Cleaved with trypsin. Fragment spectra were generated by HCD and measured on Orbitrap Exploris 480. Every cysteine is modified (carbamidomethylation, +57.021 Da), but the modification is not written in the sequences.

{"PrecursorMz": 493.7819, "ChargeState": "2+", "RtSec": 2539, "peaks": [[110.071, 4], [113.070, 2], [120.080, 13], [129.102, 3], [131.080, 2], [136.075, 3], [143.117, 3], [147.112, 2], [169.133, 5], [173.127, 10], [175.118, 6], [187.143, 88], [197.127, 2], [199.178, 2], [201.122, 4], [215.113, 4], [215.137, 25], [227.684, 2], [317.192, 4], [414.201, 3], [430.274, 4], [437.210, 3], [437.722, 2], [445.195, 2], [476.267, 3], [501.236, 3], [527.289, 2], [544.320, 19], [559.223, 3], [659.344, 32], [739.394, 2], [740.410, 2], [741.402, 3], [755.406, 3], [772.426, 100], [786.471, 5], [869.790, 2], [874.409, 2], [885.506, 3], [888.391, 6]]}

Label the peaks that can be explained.
y1 175.118
y3 317.192
y4 430.274
y5 544.320
y6 659.344
y7 772.426
y8 885.506
b2 215.137
b7 741.402
y5-NH3 527.289
y7-NH3 755.406
b2-H2O 197.127
a2 187.143

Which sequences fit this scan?
1. TILDNLAAR (0.99)

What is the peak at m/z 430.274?
At m/z 430.274 the ion is y4, which denotes the last 4 residues (LAAR), charge 1+.